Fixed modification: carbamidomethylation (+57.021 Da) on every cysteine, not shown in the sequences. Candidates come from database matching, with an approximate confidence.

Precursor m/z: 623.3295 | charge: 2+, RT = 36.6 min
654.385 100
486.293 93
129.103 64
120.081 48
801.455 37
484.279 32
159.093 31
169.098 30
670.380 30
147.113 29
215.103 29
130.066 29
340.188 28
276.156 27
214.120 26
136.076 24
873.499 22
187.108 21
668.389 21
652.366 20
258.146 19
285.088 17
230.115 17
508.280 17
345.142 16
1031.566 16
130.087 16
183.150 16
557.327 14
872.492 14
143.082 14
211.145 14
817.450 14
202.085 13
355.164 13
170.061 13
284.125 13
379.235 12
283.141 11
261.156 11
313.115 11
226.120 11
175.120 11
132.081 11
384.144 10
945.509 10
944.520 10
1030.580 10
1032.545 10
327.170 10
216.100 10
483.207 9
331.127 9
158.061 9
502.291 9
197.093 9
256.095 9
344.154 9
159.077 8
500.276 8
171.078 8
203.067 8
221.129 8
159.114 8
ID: unidentified
Measured neutral mass: 1244.644 Da

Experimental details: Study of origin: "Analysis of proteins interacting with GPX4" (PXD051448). Derived from Homo sapiens. The sample: strain: HEK293T; material: cell lysate; genotype: overexpression of Flag-GPX4; extract: anti-Flag immunoprecipitation. The proteins had been digested by trypsin. Precursors were fragmented using HCD; instrument: LTQ Orbitrap.